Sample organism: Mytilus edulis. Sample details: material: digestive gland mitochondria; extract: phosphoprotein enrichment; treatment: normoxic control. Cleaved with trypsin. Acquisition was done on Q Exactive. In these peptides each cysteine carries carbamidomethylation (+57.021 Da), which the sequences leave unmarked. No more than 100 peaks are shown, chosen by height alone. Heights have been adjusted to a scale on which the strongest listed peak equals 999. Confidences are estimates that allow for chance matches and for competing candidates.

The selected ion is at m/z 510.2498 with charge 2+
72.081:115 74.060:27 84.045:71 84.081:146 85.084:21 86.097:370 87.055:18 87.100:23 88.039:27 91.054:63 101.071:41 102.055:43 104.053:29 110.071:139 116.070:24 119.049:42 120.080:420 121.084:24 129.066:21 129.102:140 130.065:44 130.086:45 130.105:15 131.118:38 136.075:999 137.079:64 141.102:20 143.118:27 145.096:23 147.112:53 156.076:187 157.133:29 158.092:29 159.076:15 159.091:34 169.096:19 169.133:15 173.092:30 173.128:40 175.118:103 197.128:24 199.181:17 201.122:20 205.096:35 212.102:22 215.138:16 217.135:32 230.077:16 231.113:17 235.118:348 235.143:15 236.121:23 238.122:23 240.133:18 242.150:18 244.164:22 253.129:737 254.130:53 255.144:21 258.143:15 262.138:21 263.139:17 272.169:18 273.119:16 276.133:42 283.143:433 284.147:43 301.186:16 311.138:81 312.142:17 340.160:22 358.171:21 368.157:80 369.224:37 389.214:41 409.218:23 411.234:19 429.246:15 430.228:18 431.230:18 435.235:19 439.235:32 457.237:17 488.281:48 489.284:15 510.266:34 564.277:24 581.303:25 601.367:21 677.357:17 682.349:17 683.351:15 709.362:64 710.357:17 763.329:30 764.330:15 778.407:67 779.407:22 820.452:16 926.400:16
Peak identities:
156.076: y1
253.129: y2
409.218: y4
581.303: y6
709.362: y8
311.138: b2
368.157: b3
235.118: y2-18
283.143: a2
340.160: a3
101.071: int. GA-28
129.066: int. GA
145.096: int. AT-28
159.076: int. TG
169.133: int. VP-28
173.092: int. AT
197.128: int. VP
205.096: int. FG
240.133: int. TGV-18
258.143: int. TGV
276.133: int. FGA
72.081: imm. V
74.060: imm. T
110.071: imm. H
120.080: imm. F
136.075: imm. Y
121.084: imm. F isotope
137.079: imm. Y isotope
236.121: y2-18 isotope
254.130: y2 isotope
284.147: a2 isotope
312.142: b2 isotope
Top hit: YFGAATGVPH (prob. 98%)
Formula: C48H66N12O13
Calculated monoisotopic mass: 1018.4872 Da
Intensity explained: 63%
Backbone bonds with an ion: 6 of 9
From protein: RP-L18e (MEDL_7091, A0A8S3Q5A9)
Position in protein: 151-160
Species: Mytilus edulis
Measured neutral mass: 1018.485 Da